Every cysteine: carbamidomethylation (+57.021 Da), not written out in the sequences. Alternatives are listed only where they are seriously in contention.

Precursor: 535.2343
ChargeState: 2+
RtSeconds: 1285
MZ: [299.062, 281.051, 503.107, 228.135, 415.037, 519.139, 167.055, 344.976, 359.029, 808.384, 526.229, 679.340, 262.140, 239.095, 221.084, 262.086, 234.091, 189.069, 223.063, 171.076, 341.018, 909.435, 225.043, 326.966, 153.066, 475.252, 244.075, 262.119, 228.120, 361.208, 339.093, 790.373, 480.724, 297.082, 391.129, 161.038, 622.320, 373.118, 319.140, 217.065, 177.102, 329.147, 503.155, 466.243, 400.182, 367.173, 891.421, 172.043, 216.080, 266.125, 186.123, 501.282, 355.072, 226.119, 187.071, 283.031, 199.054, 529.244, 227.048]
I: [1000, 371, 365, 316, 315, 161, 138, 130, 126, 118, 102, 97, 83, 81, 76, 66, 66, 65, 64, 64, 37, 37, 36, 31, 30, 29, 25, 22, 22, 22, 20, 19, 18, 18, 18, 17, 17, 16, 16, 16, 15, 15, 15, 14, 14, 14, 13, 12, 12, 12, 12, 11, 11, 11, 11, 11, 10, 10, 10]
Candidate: CTEGFNVDK
Estimated confidence: 0.99
Mods: only the fixed ones
Formula: C44H68N12O17S
Theoretical neutral mass: 1068.4546 Da
Precursor mass error: -0.5 ppm
Matched intensity: 16%
Neutral mass: 1068.454 Da
Stretches of unproven order: D8-K9
Annotated peaks: {"a2": 234.091, "b2-H2O": 244.075, "b2": 262.086, "y2": 262.140, "y3": 361.208, "b3-H2O": 373.118, "b3": 391.129, "y4": 475.252, "precursor-H2O 2+": 526.229, "y5": 622.320, "y6": 679.340, "y7-H2O": 790.373, "y7": 808.384, "y8-H2O": 891.421, "y8": 909.435}

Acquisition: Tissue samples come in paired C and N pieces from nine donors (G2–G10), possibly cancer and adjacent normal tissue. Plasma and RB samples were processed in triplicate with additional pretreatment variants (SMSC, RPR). Recorded for this sample: material: serum. Protease used: trypsin. Spectra were acquired by HCD fragmentation.